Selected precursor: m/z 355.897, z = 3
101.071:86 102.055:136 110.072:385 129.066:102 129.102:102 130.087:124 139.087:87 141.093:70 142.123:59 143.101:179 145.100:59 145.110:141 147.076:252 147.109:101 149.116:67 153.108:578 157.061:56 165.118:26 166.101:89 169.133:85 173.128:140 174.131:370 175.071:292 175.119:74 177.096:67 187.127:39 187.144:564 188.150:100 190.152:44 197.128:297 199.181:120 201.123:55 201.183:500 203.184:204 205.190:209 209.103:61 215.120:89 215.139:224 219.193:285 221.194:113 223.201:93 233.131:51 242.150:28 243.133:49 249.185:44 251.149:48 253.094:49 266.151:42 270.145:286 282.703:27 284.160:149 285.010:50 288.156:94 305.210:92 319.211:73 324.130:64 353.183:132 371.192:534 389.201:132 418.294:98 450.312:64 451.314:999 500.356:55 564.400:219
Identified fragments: 451.314 y_1; 187.144 a_2; 371.192 b_4-H2O; 197.128 b_2-H2O; 270.145 internal ISS-H2O; 215.139 b_2; 564.400 y_2; 284.160 b_3-H2O; 389.201 b_4; 188.150 a_2 M+1; 288.156 internal ISS; 305.210 cleaved tag; 282.703 y_2 2+
Putative peptide: TISSILK(+304.21), toss-up, 45%; else TISSLLK(+304.21), toss-up, 45%
These differ only by I and L, which have the same mass.
Neutral mass: 1064.669 Da

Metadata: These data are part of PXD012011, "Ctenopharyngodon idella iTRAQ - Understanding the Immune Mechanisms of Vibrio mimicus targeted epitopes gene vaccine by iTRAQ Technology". Biological source: Ctenopharyngodon idella. Enzymatic digestion was performed using trypsin. Measured on Q Exactive.